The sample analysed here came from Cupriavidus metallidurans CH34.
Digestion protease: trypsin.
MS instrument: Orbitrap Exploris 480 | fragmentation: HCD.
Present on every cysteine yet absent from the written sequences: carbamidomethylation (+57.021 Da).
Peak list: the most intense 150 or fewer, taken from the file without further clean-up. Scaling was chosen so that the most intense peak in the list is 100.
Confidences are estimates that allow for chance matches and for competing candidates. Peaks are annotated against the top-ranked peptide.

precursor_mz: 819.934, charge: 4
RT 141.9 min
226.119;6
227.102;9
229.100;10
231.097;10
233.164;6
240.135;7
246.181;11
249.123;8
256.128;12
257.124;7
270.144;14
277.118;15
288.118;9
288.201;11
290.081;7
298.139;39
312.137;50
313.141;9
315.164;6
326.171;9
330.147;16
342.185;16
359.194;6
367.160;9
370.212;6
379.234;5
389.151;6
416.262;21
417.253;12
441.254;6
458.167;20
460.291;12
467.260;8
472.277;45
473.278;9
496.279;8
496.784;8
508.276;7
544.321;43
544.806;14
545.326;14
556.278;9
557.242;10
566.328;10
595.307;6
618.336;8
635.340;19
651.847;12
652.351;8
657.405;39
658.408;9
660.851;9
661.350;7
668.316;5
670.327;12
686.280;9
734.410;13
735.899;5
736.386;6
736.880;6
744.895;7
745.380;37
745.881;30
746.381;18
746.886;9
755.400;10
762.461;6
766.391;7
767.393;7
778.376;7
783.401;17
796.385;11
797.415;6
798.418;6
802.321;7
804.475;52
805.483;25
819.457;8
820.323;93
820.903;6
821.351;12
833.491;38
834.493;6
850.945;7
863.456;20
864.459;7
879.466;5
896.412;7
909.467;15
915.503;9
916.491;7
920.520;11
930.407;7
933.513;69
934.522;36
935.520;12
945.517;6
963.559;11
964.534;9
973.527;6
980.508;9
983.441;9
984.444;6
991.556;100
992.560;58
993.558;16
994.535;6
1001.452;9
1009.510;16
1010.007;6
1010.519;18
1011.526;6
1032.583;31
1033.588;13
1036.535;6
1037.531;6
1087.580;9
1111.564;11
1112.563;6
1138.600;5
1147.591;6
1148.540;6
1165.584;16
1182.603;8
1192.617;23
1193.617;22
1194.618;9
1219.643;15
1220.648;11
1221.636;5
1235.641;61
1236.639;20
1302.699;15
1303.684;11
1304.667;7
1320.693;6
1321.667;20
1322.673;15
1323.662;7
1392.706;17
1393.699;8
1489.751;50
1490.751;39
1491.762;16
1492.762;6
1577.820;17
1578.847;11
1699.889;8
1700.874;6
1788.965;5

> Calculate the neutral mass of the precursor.
M = (m/z − 1.00728) × 4 = 3275.707 Da.

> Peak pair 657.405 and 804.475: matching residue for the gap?
They sit 147.070 apart, and that matches phenylalanine (F) (residue mass 147.068).

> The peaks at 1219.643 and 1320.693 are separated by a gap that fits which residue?
A gap of 101.050 fits threonine (T), residue mass 101.048.

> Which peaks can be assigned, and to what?
  288.201 y2 +LR
  416.262 y3 +Q
  544.321 y4 +Q
  657.405 y5 +L
  804.475 y6 +F
  933.513 y7 +E
  467.260 y7^2
  1032.583 y8 +V
  1192.617 y9 +C
  1321.667 y10 +E
  1392.706 y11 +A
  1489.751 y12 +P
  745.380 y12^2
  1699.889 y14 +PL
  566.328 b5
  762.461 b7 +PV
  920.520 b9 +TG
  991.556 b10 +A
  496.279 b10^2
  544.806 b11^2 +P
  1219.643 b12 +M
  1320.693 b13 +T
  660.851 b13^2
  1577.820 b16 +VSA
  915.503 y7-18
  916.491 y7-17
  508.276 y8-17^2
  736.386 y12-18^2
  973.527 b10-18
  1302.699 b13-18
  651.847 b13-18^2
  744.895 b15-18^2
  963.559 a10
  226.119 int. GAP
  229.100 int. PM
  249.123 int. EF-28
  256.128 int. SAP
  257.124 int. QQ
  277.118 int. EF
  290.081 int. EC
  298.139 int. PAE
  312.137 int. PMT-18
  330.147 int. PMT
  359.194 int. TVSA
  379.234 int. APLP
  389.151 int. ECV
  458.167 int. PAEC
  557.242 int. PAECV
  686.280 int. PAECVE
  313.141 int. PMT-18 13C
  496.784 b10^2 13C
  545.326 y4 13C
  652.351 b13-18^2 13C
  658.408 y5 13C
  661.350 b13^2 13C
  745.881 y12^2 13C
  746.381 y12^2 13C2
  746.886 y12^2 13C3
  805.483 y6 13C
  934.522 y7 13C
  935.520 y7 13C2
  992.560 b10 13C
  993.558 b10 13C2
  1033.588 y8 13C
  1193.617 y9 13C
  1194.618 y9 13C2
  1220.648 b12 13C
  1322.673 y10 13C
  1393.699 y11 13C
  1490.751 y12 13C
  1491.762 y12 13C2
  1492.762 y12 13C3

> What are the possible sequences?
LTLTHPVTGAPMTVSAPLPAECVEFLQQLR - 0.99
Looks chimeric with: TEGVADDELAFEATFEVYPEVK (3+), giving b2 231.097, y2 246.181, b3 288.118, y4 472.277, y5 635.340, y6 734.410, y7 863.456, b9 930.407, y8 1010.519, y9 1111.564, y10 1182.603